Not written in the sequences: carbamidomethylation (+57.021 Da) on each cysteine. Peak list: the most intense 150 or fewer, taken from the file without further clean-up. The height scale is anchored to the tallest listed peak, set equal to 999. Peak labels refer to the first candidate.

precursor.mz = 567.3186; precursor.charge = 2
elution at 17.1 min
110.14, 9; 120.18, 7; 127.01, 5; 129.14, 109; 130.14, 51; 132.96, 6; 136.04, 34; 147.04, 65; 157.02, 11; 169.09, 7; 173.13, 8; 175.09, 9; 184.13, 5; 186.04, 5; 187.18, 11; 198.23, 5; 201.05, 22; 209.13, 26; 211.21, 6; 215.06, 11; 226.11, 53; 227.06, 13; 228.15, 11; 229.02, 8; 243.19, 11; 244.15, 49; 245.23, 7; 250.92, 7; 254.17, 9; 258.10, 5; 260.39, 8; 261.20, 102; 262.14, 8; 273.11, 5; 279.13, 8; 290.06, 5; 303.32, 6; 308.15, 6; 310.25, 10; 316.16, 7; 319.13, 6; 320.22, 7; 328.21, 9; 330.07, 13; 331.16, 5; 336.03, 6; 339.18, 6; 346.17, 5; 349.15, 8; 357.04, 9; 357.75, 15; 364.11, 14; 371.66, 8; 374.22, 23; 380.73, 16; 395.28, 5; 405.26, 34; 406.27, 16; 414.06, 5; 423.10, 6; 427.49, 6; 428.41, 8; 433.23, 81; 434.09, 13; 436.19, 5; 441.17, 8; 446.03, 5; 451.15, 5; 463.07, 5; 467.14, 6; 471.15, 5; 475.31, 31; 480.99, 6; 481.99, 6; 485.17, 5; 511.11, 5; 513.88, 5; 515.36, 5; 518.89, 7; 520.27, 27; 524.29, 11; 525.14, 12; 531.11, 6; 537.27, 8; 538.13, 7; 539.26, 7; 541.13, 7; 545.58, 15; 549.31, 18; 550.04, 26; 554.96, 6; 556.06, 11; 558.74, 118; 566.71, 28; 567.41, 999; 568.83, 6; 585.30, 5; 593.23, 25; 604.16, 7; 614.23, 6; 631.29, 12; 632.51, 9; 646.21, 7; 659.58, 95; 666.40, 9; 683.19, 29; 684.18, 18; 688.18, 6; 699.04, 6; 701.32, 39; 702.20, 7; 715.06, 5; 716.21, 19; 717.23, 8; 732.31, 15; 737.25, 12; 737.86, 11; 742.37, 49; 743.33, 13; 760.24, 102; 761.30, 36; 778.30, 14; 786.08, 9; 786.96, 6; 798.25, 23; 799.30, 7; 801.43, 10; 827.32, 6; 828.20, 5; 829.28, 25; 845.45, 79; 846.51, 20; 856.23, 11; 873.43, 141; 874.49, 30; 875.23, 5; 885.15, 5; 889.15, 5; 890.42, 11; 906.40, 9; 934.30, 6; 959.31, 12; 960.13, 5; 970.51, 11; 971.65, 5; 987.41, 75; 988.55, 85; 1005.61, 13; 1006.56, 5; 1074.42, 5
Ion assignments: [(147.04, "y1"), (261.20, "y2"), (374.22, "y3"), (475.31, "y4"), (701.32, "y6"), (320.22, "b2"), (433.23, "b3"), (760.24, "b6"), (380.73, "b6²⁺"), (873.43, "b7"), (987.41, "b8"), (742.37, "b6-H2O"), (970.51, "b8-NH3"), (129.14, "a1"), (405.26, "a3"), (558.74, "precursor-H2O²⁺"), (136.04, "immonium Y"), (434.09, "b3 iso1"), (702.20, "y6 iso1"), (743.33, "b6-H2O iso1"), (761.30, "b6 iso1"), (874.49, "b7 iso1"), (971.65, "b8-NH3 iso1")]
Likeliest peptide: RYIPETLNK
Reliability: 99%
Modified residues: none | Precursor error: -1.2 ppm | Intensity explained: 31% | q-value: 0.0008 | Protein match: Tyrosine-protein kinase JAK1 (JAK1, P23458) | Position in protein: 219-227 | Taxon: Homo sapiens

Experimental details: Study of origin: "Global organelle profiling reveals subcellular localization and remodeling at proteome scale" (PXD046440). The study's record names Homo sapiens and Human coronavirus OC43. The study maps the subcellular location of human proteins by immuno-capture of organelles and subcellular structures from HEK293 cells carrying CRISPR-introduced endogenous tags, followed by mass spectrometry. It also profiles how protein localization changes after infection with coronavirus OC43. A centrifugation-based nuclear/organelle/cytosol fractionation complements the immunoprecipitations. Recorded for this sample: strain: HEK293; material: cells. Digestion was done with trypsin. Precursors were fragmented using HCD; instrument: Orbitrap Fusion Lumos. Low-resolution MS/MS; allow 0.5 m/z on fragment masses.